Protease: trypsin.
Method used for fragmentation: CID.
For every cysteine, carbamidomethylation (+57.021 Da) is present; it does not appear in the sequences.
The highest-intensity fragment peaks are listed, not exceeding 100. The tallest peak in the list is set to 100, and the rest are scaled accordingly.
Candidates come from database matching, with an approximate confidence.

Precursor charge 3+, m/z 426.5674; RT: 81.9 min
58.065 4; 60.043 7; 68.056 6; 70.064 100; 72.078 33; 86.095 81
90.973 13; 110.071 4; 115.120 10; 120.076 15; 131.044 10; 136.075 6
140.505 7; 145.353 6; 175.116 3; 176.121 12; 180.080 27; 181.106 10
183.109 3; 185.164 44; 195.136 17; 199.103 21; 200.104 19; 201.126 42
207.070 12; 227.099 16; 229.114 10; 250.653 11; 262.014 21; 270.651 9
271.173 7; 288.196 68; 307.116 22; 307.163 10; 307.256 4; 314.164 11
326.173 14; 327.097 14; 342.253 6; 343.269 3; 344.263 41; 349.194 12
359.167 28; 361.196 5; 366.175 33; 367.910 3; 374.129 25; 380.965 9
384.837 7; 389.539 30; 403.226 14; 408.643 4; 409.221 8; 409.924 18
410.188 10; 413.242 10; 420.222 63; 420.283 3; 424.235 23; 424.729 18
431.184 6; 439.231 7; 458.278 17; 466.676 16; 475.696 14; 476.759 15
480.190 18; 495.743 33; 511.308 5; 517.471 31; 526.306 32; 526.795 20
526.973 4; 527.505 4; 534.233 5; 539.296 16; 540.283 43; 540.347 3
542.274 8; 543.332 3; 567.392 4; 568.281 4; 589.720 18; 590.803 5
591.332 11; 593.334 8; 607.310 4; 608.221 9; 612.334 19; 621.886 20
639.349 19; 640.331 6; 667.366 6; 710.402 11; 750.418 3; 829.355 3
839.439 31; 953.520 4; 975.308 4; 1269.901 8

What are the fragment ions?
{"y1 +R": 175.116, "y2 +L": 288.196, "y3 +D": 403.226, "y4 +H": 540.283, "y4++": 270.651, "y5 +V": 639.349, "y6 +A": 710.402, "y7 +E": 839.439, "y7++": 420.222, "y8++ +I": 476.759, "y9++ +V": 526.306, "y10++ +E": 590.803, "b2 +PE": 227.099, "b3 +V": 326.173, "b9++": 495.743, "y2-NH3": 271.173, "a2": 199.103, "int(HDL)": 366.175, "imm(P)": 70.064, "imm(V)": 72.078, "imm(L/I)": 86.095, "imm(H)": 110.071}

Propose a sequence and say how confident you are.
PEVIEAVHDLR [firm]